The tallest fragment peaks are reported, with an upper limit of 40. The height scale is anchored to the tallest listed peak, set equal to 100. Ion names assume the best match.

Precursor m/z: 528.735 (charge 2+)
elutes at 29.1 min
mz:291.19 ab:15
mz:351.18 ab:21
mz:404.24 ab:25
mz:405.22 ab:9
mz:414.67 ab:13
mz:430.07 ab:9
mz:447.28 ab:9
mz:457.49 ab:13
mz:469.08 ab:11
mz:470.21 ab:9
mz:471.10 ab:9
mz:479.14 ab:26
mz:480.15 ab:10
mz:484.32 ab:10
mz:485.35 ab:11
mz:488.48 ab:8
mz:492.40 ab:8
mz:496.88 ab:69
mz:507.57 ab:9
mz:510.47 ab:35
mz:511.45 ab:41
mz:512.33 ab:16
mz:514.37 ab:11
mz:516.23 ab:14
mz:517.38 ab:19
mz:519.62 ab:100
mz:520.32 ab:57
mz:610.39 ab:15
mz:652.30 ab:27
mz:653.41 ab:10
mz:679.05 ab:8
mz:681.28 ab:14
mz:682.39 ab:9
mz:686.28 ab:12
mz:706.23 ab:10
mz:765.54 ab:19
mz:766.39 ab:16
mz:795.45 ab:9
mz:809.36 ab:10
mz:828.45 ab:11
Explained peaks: 519.62 is p-H2O 2+, 479.14 is y(4), 351.18 is y(3), 610.39 is y(5), 681.28 is y(6), 706.23 is b(7), 480.15 is y(4) isotope, 795.45 is y(7), 430.07 is b(5)-NH3
Possible sequences:
* M(ox)GGNAMQFGK - 99%
Modifications: oxidation on M1; Theoretical neutral mass: 1055.4528 Da; Explained intensity: 28%; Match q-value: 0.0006; Measured neutral mass: 1055.455 Da

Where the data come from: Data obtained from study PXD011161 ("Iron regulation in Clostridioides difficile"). Sample from Clostridioides difficile 050-P50-2011. Sample conditions: material: cells (cytoplasmic proteome); genotype: wild type; treatment: low iron; dose: 0.2 µM iron; time: exponential growth phase; medium: Clostridium difficile minimal medium (CDMM). Proteolysis was carried out with trypsin. Which instrument and fragmentation? LTQ Orbitrap Elite and CID. Fragments were measured at unit resolution, so match them within 0.5 m/z.